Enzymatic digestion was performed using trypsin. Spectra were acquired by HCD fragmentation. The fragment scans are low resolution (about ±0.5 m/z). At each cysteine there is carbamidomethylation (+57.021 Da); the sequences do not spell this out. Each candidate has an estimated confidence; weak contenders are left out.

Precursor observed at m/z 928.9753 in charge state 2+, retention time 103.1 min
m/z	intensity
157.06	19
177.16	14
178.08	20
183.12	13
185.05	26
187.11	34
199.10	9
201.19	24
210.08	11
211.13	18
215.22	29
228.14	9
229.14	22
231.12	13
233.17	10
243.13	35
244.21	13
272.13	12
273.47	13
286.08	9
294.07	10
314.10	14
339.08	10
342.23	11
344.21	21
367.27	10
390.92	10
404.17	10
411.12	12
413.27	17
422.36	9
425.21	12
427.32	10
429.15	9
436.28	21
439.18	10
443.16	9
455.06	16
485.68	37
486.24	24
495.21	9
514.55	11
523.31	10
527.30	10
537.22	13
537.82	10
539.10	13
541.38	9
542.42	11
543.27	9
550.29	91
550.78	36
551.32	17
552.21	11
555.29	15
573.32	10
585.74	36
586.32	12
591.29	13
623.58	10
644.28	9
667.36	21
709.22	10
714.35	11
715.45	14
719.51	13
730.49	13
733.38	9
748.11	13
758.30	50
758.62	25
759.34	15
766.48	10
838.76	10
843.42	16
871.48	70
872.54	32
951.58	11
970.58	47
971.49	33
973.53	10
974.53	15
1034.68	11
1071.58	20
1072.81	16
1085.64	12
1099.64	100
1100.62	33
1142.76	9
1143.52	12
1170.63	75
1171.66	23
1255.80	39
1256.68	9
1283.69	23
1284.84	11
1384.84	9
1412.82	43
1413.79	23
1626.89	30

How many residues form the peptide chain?
17 amino acid residues.

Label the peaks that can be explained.
y2 (231.12), b2 (272.13), y4-18 (427.32), b4-17 (439.18), b5 (527.30), b10^2+ (550.29), a7 (730.49), b7 (758.30), y7 (758.62), b8 (871.48), b8 M+1 (872.54), b9 (970.58), b9 M+1 (971.49), a10 (1071.58), y10 or b10 (1099.64), b11 (1170.63), b11 M+1 (1171.66), b12 (1283.69), b12 M+1 (1284.84), b13 (1412.82), b13 M+1 (1413.79), b15 (1626.89)

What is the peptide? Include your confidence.
DRPSAACIVEALEVDVL, high